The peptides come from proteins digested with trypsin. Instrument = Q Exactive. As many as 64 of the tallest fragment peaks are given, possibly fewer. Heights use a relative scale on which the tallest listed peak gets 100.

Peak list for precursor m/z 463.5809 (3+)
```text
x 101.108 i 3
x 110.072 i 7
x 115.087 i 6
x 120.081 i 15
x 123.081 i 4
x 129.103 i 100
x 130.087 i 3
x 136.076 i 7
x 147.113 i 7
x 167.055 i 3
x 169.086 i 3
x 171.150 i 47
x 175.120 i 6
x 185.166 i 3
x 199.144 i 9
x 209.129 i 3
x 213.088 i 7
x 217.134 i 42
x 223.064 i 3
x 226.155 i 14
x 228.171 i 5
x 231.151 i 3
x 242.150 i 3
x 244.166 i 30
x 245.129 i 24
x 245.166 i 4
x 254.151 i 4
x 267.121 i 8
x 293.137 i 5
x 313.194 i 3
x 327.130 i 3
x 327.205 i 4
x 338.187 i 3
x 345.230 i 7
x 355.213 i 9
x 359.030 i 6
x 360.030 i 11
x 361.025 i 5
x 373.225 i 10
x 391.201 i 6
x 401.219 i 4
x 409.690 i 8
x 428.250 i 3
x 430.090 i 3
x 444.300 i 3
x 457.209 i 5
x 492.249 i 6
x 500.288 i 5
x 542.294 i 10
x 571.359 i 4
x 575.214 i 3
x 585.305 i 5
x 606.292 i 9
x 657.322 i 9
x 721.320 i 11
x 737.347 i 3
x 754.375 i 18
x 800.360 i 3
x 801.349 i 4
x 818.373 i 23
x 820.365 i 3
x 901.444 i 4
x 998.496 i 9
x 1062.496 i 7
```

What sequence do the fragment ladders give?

Given a precursor m/z of 463.5809 and a charge of 3+, the neutral mass equals 1387.721 Da.

For the y series, read from the C-terminus and start from water plus a proton (19.018):
y1 147.113: +128.095 = K
y2 244.166: +97.053 = P
y3 391.201: +147.035 = M(+15.99)
y4 492.249: +101.048 = T
y5 606.292: +114.043 = N
y6 721.320: +115.028 = D
y7 818.373: +97.053 = P
y9 1062.496: +244.123 = perhaps F + P, or L/I + M (order unknown)
The gap from the last y ion to the whole peptide (MH+) is 326.23, which corresponds to an unread stretch

b ladder, read from the N-terminal end, beginning with a proton (1.007):
b2 199.144: +198.137 = perhaps V + V
b ion 571.359: +372.215 = an unread stretch

Between the cleavages of b 199.144 and y 1062.496, by the precursor mass: 128.10 = K

From these steps alone: [198.137 Da]K[244.123 Da]PDNTM(+15.99)PK.

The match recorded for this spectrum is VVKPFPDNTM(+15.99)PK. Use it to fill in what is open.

198.137 = VV (calculated 198.137)
244.123 = PF (calculated 244.121)
Calculated mass 1387.717 Da; observed 1387.721 Da.

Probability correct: 0.99
Annotation: 101.108 imm. K | 120.081 imm. F | 129.103 y1-H2O | 130.087 y1-NH3 | 147.113 y1 | 171.150 a2 | 199.144 b2 | 226.155 y2-H2O | 244.166 y2 | 327.130 int. PDN | 327.205 y3-CH4SO | 373.225 int. KPF | 391.201 y3 | 409.690 y7++ | 428.250 y4-CH4SO | 457.209 int. PFPD | 492.249 y4 | 542.294 y5-CH4SO | 571.359 b5 | 575.214 int. PDNTM(+15.99) | 606.292 y5 | 657.322 y6-CH4SO | 721.320 y6 | 754.375 y7-CH4SO | 800.360 y7-H2O | 801.349 y7-NH3 | 818.373 y7 | 901.444 y8-CH4SO | 998.496 y9-CH4SO | 1062.496 y9